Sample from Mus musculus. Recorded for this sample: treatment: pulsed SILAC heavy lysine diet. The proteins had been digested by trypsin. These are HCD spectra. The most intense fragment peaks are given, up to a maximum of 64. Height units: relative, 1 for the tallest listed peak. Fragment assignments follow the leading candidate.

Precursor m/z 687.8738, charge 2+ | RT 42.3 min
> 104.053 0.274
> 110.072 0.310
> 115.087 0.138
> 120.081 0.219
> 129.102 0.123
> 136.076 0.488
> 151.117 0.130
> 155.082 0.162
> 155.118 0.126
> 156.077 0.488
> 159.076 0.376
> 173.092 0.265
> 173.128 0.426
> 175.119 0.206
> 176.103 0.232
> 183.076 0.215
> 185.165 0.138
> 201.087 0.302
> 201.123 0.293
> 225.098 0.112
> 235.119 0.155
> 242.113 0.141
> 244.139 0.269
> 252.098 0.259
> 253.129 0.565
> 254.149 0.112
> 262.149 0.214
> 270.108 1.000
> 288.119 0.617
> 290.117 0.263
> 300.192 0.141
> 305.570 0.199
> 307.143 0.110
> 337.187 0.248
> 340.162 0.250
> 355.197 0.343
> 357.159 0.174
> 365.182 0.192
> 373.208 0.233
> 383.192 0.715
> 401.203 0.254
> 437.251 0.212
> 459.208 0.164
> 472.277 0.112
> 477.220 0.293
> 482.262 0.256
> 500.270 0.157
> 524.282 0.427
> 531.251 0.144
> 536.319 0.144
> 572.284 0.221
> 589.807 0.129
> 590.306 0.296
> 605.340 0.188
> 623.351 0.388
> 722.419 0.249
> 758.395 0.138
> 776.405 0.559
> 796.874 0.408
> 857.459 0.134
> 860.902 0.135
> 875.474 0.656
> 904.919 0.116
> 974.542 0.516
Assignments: {"156.077": "y1 +H", "253.129": "y2 +P", "340.162": "y3 +S", "477.220": "y4 +H", "590.306": "y5 +L", "776.405": "y7 +SV", "875.474": "y8 +V", "974.542": "y9 +V", "623.351": "y12++ +ASI", "201.087": "b2 +EA", "288.119": "b3 +S", "401.203": "b4 +I", "500.270": "b5 +V", "235.119": "y2-H2O", "459.208": "y4-H2O", "758.395": "y7-H2O", "857.459": "y8-H2O", "183.076": "b2-H2O", "270.108": "b3-H2O", "383.192": "b4-H2O", "482.262": "b5-H2O", "173.092": "a2", "373.208": "a4", "472.277": "a5", "159.076": "AS internal", "173.128": "SI-CO internal", "201.123": "SI internal", "225.098": "HS internal", "300.192": "SIV internal", "437.251": "SVLH internal", "110.072": "imm H"}
Peptide call: EASIVVSVLHSPH
Confidence: 0.99
PTMs: none
Chemical formula: C61H99N17O19
Monoisotopic mass: 1373.7303 Da
Explained intensity: 61%
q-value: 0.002
Organism: Mus musculus
Termini: one end was not made by the enzyme